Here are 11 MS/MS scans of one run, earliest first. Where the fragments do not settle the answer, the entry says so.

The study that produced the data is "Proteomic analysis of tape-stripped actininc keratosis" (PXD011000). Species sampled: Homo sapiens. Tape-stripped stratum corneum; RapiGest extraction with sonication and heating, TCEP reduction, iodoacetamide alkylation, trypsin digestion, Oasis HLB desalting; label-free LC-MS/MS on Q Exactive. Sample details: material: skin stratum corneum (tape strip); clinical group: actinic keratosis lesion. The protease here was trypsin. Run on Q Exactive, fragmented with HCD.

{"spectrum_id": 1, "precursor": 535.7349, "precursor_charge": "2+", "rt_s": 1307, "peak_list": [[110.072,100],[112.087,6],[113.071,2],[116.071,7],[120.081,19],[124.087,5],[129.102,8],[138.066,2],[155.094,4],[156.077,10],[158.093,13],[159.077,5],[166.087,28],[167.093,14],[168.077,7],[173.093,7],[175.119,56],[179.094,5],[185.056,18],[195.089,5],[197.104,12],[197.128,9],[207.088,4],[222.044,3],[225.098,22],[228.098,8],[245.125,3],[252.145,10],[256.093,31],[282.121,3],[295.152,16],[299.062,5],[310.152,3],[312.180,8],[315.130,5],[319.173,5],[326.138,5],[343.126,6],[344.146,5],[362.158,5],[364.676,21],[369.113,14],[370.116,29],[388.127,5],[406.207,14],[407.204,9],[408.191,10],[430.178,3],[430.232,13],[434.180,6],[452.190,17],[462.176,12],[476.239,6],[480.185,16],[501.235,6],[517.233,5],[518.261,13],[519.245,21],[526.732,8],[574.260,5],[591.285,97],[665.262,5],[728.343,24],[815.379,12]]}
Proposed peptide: SD[Dehydrated]ASHGQSGSR
Probability: 55%
Competing matches: S[Dehydrated]DASHGQSGSR, probability 35%
The doubt is over which residue is modified.
Peak identities, taking the likeliest candidate:
110.07 imm. H
591.29 y6
175.12 y1
256.09 b3
728.34 y7
225.10 internal SH
364.68 y7++
185.06 b2
452.19 a5
480.19 b5
167.09 internal HG-CO
406.21 y4
158.09 y1-NH3
815.38 y8
462.18 b5-H2O
197.10 internal SH-CO
408.19 y8++
228.10 a3
526.73 p-H2O++
112.09 imm. R-NH3
343.13 b4
665.26 b7
517.23 y5-NH3
574.26 y6-NH3
195.09 internal HG
319.17 y3
315.13 a4
159.08 internal AS
207.09 internal SH-H2O
245.13 y2-NH3
282.12 internal SHG

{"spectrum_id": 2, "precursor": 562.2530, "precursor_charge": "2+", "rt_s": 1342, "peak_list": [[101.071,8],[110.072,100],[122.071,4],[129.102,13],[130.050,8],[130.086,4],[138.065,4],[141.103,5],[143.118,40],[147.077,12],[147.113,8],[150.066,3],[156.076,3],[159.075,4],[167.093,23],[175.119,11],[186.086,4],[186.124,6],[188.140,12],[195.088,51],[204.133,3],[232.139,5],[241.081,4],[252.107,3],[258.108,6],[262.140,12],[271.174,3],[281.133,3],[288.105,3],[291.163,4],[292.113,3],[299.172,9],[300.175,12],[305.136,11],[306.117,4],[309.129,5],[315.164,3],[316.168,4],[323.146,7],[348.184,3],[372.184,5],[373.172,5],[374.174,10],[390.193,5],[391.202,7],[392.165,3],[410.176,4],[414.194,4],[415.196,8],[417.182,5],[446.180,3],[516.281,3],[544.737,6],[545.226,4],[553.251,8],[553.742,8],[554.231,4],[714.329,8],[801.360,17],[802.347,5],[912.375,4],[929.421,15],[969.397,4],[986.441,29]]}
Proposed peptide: HGQSGSSGH[Carbamidomethyl]GR
Probability: 70%
Competing matches: none in contention
Peak identities:
110.07 imm. H
195.09 b2
986.44 y10
167.09 a2
801.36 y8
929.42 y9
175.12 y1
305.14 b3-H2O
714.33 y7
553.74 p-NH3++
553.25 p-H2O++
101.07 imm. Q
323.15 b3
309.13 internal GH[Carbamidomethyl]G
232.14 y2
410.18 b4
554.23 b6
306.12 b3-NH3
186.09 internal GQ
392.17 b4-H2O

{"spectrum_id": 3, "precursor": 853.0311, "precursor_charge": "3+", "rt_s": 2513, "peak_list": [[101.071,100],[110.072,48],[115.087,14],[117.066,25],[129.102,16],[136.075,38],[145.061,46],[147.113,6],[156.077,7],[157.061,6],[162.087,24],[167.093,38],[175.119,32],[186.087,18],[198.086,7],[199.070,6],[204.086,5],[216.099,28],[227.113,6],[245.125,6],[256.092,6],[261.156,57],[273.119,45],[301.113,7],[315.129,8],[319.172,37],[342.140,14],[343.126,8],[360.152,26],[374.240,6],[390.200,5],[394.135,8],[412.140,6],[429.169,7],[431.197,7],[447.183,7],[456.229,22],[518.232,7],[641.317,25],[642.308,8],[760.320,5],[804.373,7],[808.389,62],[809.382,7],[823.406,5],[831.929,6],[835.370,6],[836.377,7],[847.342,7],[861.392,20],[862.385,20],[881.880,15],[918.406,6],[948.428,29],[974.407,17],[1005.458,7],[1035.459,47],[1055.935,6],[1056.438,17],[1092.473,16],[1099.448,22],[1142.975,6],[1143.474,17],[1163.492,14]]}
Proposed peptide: SGQSSYGQH[Carbamidomethyl]SSGSSQSSGYGQHGSR
Probability: 65%
Competing matches: none in contention
Peak identities:
101.07 imm. Q
110.07 imm. H
1035.46 y10
145.06 b2
273.12 b3
136.08 imm. Y
319.17 y3
175.12 y1
948.43 y9
216.10 internal QS
360.15 b4
641.32 y6
117.07 a2
1099.45 y21++
456.23 y4
861.39 y8
186.09 internal GQ
974.41 y19++
881.88 y17++
342.14 b4-H2O
343.13 b4-NH3
429.17 b5-H2O
518.23 y10++
847.34 p-NH3+++
198.09 internal QS-H2O
447.18 b5
804.37 y7
431.20 y8++
245.13 a3
1055.94 y20++
256.09 b3-NH3
1142.98 y22++

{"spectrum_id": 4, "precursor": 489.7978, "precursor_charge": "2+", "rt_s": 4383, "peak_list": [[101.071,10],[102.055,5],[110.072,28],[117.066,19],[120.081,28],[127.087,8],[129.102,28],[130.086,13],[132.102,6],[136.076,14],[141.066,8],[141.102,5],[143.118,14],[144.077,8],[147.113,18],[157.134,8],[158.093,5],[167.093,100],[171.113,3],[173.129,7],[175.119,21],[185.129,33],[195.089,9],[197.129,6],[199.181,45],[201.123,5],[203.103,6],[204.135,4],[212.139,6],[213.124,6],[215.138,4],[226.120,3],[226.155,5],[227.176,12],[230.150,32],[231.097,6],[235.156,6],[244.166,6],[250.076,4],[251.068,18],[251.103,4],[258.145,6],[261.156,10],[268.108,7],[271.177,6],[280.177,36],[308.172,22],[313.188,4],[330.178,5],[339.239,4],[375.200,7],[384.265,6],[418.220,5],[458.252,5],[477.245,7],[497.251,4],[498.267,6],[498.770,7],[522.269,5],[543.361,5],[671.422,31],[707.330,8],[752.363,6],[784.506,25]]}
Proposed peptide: H[Carbamidomethyl]IQALAIR
Probability: 45%
Competing matches: [Carbamidomethyl]-HIQALAIR, probability 40%
The doubt is over which residue is modified.
Peak identities, taking the likeliest candidate:
167.09 a1
280.18 a2
671.42 y6
110.07 imm. H
784.51 y7
308.17 b2
175.12 y1
101.07 imm. Q
271.18 y2-NH3
158.09 y1-NH3
543.36 y5
418.22 b3-H2O
313.19 internal IQA

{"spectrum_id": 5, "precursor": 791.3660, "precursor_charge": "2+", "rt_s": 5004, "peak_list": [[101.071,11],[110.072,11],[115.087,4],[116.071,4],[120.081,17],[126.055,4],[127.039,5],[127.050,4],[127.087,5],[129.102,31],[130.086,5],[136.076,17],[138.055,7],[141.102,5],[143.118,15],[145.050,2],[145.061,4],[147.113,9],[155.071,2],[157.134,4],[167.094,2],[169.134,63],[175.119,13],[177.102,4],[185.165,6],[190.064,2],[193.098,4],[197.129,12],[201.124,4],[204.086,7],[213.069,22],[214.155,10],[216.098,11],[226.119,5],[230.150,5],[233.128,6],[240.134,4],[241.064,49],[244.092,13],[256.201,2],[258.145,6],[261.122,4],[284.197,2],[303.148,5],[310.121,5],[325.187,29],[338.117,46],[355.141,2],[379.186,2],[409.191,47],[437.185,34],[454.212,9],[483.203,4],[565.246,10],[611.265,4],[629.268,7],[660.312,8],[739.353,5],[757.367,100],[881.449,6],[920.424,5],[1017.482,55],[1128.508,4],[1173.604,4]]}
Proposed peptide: C[Pyro-carbamidomethyl]PPVQPYPPC[Carbamidomethyl]QQK
Probability: 75%
Competing matches: none in contention
Peak identities:
757.37 y6
169.13 internal PV-CO
1017.48 y8
241.06 b2
409.19 a4
338.12 b3
437.19 b4
129.10 y1-H2O
325.19 internal PVQ
213.07 a2
136.08 imm. Y
197.13 internal PV
101.07 imm. Q
565.25 b5
147.11 y1
660.31 y5
258.15 y2-NH3
233.13 internal PY-CO
920.42 y7
226.12 internal QP
310.12 a3
130.09 y1-NH3
1128.51 y9-NH3
261.12 internal PY
611.27 internal PPC[Carbamidomethyl]QQ
483.20 internal PPC[Carbamidomethyl]Q
379.19 y6++
355.14 internal PPC[Carbamidomethyl]

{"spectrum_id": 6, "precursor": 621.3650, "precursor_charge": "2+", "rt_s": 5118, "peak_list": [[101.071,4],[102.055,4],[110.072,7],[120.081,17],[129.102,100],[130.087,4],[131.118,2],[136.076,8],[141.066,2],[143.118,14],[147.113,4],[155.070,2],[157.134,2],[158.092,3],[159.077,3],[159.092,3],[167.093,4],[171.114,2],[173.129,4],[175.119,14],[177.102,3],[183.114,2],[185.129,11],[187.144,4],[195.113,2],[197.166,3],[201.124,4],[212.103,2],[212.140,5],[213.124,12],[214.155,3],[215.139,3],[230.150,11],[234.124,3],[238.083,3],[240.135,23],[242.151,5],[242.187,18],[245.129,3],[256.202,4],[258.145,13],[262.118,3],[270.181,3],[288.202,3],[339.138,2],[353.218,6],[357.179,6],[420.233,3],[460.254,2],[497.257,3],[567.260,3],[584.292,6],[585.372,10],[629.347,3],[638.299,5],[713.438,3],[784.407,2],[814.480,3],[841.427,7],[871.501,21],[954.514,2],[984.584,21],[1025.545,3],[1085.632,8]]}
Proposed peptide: [Carbamidomethyl]-VTLGTQPTVLR
Probability: 85%
Competing matches: none in contention
Peak identities:
129.10 a1
240.14 b2-H2O
871.50 y8
984.58 y9
143.12 internal LG-CO
175.12 y1
258.15 b2
230.15 a2
585.37 y5
1085.63 y10
353.22 b3-H2O
101.07 imm. Q
187.14 internal TL-CO
201.12 internal TV
173.13 internal TV-CO
159.08 internal GT
713.44 y6
288.20 y2
158.09 y1-NH3
814.48 y7
215.14 internal TL
171.11 internal LG
183.11 internal TV-H2O
141.07 internal GT-H2O

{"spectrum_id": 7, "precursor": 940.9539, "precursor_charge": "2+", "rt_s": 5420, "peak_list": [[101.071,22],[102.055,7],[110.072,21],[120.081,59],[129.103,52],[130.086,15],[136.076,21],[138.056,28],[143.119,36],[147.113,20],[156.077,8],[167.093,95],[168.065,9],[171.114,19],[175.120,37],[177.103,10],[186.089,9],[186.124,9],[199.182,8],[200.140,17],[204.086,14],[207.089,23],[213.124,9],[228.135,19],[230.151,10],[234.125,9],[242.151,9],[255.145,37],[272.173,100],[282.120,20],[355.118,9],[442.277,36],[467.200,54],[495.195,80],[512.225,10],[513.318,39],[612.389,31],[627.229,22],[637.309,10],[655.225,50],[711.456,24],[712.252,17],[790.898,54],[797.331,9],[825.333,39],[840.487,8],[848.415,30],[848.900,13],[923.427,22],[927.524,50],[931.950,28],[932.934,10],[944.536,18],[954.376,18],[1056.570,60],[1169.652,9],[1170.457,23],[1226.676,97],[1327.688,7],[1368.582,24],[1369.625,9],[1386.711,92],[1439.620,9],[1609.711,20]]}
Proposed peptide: GQDH[Carbamidomethyl]C[Carbamidomethyl]GIESEVVAGIPR
Probability: 75%
Competing matches: none in contention
Peak identities:
272.17 y2
1226.68 y12
1386.71 y13
495.20 b4
1056.57 y10
467.20 a4
790.90 y14++
655.23 b5
927.52 y9
825.33 b7
513.32 y5
255.15 y2-NH3
175.12 y1
143.12 internal GI-CO
442.28 y4
612.39 y6
848.42 y15++
931.95 p-H2O++
1368.58 b12
711.46 y7
1170.46 b10
627.23 a5
101.07 imm. Q
110.07 imm. H
1609.71 b15
171.11 internal GI
228.14 internal VAG
954.38 b8
712.25 b6
186.09 b2
1169.65 y11
1439.62 b13
242.15 internal AGI
355.12 internal H[Carbamidomethyl]C[Carbamidomethyl]
840.49 y8
102.06 imm. E

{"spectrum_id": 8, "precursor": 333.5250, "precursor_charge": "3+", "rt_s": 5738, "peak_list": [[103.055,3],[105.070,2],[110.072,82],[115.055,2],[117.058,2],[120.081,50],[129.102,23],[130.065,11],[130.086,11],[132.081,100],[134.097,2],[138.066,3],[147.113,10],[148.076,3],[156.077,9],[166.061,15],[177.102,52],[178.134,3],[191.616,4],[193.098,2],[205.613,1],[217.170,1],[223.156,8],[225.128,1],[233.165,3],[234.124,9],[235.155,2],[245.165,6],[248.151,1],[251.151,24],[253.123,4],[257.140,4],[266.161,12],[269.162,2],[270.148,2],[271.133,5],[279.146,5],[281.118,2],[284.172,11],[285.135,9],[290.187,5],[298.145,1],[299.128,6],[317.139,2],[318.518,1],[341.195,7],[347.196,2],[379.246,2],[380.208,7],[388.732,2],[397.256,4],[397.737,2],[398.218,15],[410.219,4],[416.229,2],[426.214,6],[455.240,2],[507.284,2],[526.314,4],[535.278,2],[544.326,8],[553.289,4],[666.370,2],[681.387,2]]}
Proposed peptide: [Carbamidomethyl]-FIHFLHK
Probability: 70%
Competing matches: none in contention
Peak identities:
110.07 imm. H
177.10 a1
120.08 imm. F
251.15 internal IH
129.10 y1-H2O
398.22 internal IHF
266.16 y2-H2O
130.09 y1-NH3
284.17 y2
147.11 y1
285.14 internal HF
223.16 internal IH-CO
544.33 y4
341.20 y5++
290.19 a2
397.26 y3
257.14 internal HF-CO
526.31 y4-H2O
681.39 y5
397.74 y6++
379.25 y3-H2O
535.28 internal HFLH
455.24 b3

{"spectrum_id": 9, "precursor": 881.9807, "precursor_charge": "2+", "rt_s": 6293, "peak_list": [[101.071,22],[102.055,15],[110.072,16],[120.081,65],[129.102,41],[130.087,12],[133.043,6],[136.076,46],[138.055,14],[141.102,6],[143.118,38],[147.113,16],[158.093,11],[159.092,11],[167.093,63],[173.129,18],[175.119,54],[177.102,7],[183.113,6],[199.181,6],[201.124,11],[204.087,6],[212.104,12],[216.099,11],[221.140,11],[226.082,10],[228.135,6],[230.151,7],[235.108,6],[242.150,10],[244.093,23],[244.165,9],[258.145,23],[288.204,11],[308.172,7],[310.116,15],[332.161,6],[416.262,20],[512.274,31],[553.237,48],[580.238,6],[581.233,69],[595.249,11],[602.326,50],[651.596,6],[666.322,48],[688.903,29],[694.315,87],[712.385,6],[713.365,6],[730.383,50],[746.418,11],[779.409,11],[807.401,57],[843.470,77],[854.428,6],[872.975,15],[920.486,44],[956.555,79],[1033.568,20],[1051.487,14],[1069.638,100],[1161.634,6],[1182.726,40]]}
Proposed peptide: VGDDH[Carbamidomethyl]LLLLQGEQLR
Probability: 75%
Competing matches: none in contention
Peak identities:
1069.64 y9
694.32 b6
956.56 y8
843.47 y7
581.23 b5
807.40 b7
175.12 y1
730.38 y6
602.33 y5
666.32 a6
553.24 a5
920.49 b8
129.10 a2
1182.73 y10
688.90 y11++
101.07 imm. Q
416.26 y3
1033.57 b9
110.07 imm. H
872.98 p-H2O++
310.12 internal DH[Carbamidomethyl]
102.06 imm. E
746.42 y12++
779.41 a7
158.09 y1-NH3
288.20 y2
242.15 internal LQ
308.17 internal H[Carbamidomethyl]L
713.37 y6-NH3
1161.63 b10

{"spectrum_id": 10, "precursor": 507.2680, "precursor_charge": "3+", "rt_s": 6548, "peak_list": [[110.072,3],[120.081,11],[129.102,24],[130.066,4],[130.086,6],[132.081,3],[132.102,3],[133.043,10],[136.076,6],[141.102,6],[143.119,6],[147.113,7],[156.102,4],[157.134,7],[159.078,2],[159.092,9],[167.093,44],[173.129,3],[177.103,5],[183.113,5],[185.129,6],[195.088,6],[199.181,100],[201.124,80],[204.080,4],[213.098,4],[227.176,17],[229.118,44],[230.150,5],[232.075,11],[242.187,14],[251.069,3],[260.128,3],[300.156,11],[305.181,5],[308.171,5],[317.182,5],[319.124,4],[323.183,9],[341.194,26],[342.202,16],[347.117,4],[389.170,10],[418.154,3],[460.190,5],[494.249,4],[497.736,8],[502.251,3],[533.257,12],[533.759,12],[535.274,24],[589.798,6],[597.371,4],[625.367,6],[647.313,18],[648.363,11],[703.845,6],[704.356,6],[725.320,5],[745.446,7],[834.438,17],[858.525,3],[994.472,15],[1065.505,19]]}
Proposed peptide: LLDIC[Carbamidomethyl]AAM[Oxidation]GLLE[Carbamidomethyl]K
Probability: 80%
Competing matches: none in contention
Peak identities:
199.18 a2
167.09 y2++
129.10 y1-H2O
1065.51 y9
647.31 y11++
227.18 b2
834.44 y7
342.20 b3
533.76 y9++ M+1
533.26 y9++
133.04 imm. C(cam)
147.11 y1
589.80 y10++
130.09 y1-NH3
460.19 internal DIC[Carbamidomethyl]A

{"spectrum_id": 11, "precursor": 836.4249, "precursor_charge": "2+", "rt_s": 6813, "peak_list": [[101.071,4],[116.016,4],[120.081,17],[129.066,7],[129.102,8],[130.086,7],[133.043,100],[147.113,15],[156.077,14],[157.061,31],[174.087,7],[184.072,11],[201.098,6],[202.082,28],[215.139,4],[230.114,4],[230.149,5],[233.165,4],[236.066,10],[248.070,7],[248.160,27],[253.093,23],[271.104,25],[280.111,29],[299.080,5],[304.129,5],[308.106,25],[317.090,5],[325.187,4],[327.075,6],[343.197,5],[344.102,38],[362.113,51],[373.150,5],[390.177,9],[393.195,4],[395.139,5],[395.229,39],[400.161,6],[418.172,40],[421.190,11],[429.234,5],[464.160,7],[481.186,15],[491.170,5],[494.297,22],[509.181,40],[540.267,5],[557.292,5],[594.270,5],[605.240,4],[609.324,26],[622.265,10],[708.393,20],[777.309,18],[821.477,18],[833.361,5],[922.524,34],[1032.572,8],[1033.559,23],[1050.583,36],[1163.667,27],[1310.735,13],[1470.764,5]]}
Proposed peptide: [Carbamidomethyl]-GSC[Carbamidomethyl]FIQTLVDVFTK
Probability: 70%
Competing matches: none in contention
Peak identities:
133.04 imm. C(cam)
362.11 b3
509.18 b4
395.23 y3
344.10 b3-H2O
1050.58 y9
922.52 y8
280.11 internal C[Carbamidomethyl]F-CO
202.08 b2
248.16 y2
1163.67 y10
609.32 y5
308.11 internal C[Carbamidomethyl]F
1033.56 y9-NH3
494.30 y4
708.39 y6
821.48 y7
120.08 imm. F
481.19 a4
147.11 y1
1310.74 y11
184.07 b2-H2O
421.19 internal C[Carbamidomethyl]FI
622.27 b5
129.10 y1-H2O
1032.57 y9-H2O
248.07 internal SC[Carbamidomethyl]
174.09 a2
130.09 y1-NH3
1470.76 y12
594.27 a5
491.17 b4-H2O
230.15 y2-H2O
343.20 internal IQT
833.36 b7-H2O
395.14 internal SC[Carbamidomethyl]F
429.23 internal TLVD
215.14 internal TL
325.19 internal IQT-H2O
230.11 internal QT
101.07 imm. Q